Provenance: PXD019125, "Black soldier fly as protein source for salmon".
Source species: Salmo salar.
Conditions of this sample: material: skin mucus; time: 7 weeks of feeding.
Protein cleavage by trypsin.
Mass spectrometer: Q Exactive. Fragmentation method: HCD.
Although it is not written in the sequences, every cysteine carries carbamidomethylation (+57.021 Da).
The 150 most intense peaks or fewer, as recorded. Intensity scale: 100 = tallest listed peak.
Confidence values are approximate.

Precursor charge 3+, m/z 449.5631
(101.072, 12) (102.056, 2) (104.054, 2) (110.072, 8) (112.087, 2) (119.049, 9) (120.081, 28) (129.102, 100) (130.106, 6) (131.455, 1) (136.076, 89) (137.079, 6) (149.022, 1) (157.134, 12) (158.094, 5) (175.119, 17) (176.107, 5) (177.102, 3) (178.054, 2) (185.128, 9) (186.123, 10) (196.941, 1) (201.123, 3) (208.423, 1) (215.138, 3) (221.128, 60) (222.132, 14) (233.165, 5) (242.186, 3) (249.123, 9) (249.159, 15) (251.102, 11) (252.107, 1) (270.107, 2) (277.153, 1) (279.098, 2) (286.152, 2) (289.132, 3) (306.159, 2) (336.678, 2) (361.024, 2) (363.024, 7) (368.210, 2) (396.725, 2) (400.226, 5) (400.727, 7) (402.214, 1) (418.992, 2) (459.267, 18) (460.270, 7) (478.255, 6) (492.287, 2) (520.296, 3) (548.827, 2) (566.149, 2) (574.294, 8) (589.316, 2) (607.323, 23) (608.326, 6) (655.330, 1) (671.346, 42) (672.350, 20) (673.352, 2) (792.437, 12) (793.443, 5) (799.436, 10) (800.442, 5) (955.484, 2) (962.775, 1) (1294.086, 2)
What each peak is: 175.119 -> y1; 306.159 -> y2; 520.296 -> y4; 607.323 -> y5; 368.210 -> y6²⁺; 792.437 -> y7; 396.725 -> y7²⁺; 955.484 -> y8; 478.255 -> y8²⁺; 277.153 -> b2; 158.094 -> y1-NH3; 289.132 -> y2-NH3; 402.214 -> y3-NH3; 589.316 -> y5-H2O; 249.159 -> a2; 104.054 -> imm M; 112.087 -> imm R-NH3; 136.076 -> imm Y; 137.079 -> imm Y+i; 608.326 -> y5+i; 793.443 -> y7+i
ID: YLDYGKSTLMR, 0.99
Modified residues: none | Intensity explained: 30% | Cleavages seen: 8 of 10 | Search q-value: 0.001 | Observed mass: 1345.667 Da